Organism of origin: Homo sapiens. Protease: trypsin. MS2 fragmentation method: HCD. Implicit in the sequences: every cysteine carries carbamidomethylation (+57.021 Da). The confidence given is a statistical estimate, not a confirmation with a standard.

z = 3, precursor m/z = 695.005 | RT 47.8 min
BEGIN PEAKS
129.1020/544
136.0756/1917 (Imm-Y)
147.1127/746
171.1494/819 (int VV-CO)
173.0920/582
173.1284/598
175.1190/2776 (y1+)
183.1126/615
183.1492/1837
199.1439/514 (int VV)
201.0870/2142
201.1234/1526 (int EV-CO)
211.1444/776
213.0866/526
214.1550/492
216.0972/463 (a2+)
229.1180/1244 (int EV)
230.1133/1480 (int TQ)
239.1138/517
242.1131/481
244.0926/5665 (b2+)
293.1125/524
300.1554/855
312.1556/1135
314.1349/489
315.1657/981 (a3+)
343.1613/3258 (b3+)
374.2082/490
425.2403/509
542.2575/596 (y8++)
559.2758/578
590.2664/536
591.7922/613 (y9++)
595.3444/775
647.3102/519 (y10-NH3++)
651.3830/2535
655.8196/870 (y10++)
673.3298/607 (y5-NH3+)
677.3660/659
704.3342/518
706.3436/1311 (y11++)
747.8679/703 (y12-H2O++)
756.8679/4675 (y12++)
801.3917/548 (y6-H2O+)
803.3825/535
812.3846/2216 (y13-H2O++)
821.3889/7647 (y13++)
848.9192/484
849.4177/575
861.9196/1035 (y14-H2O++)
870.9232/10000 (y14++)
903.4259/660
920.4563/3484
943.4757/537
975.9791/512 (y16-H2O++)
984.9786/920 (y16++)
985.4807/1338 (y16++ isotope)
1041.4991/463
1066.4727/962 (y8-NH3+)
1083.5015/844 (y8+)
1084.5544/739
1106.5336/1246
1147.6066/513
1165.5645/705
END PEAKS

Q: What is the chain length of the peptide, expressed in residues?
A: It has 17 residues.

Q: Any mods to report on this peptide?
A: Yes, modified as follows: carbamylation on the N-terminus.

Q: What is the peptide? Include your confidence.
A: [Carbamyl]-AEVVETTQVYTEEETRR
Chance of being right: 0.99

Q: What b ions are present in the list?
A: b2 and b3.

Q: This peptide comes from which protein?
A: Plectin (PLEC, Q15149), residues 3686 to 3702.

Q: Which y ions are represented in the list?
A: y1, y8, y9, y10, y11, y12, y13, y14 and y16.